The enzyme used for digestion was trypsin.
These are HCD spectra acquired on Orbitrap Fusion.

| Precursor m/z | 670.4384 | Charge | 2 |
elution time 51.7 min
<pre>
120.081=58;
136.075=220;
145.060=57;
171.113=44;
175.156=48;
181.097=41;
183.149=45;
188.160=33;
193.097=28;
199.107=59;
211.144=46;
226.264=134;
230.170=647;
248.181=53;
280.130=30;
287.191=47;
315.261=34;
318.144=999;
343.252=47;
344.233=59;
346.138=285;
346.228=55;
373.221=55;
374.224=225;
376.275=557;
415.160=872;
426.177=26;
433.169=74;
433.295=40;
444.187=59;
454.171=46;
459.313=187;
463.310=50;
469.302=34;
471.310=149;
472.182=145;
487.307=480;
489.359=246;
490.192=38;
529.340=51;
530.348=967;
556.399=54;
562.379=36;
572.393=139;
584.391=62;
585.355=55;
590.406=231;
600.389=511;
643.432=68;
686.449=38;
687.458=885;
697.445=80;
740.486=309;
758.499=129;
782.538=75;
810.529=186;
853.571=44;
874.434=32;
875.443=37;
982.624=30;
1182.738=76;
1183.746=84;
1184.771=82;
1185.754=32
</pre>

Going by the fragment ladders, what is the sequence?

Precursor (2+) at m/z 670.4384: neutral mass 1338.862 Da.

y ladder, starting at 19.018 for water plus a proton, read from the C-terminus:
y1 376.275: +357.257 = K(+229.16)
y2 433.295: +57.020 = G
y3 530.348: +97.053 = P
y4 643.432: +113.084 = L/I
y5 740.486: +97.054 = P
y6 853.571: +113.085 = L/I
MH+ - last y ion: 486.30 = a gap (could be A + W, or R + T, after taking off the terminal +229.16, in either order)

b series read N-terminus first; origin at a proton (1.007):
b1 287.191: +286.184 = G with the terminal +229.16
b2 374.224: +87.033 = S
b3 487.307: +113.083 = L/I
b4 600.389: +113.082 = L/I
b5 697.445: +97.056 = P
b6 810.529: +113.084 = L/I
What is left from the last b ion to MH+ less water: 511.33 = a stretch of undetermined residues

The match is the peptide [TMT6plex]-GSLLPIPGK[TMT6plex]. Its calculated mass is 1338.864 Da. The ladders do not distinguish L from I.

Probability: 99%
Annotation:
230.17 intact tag
287.19 b1
346.23 a2
374.22 b2
376.28 y1
433.30 y2
459.31 a3
469.30 b3-H2O
487.31 b3
530.35 y3
572.39 a4
600.39 b4
643.43 y4
697.45 b5
740.49 y5
782.54 a6
810.53 b6
853.57 y6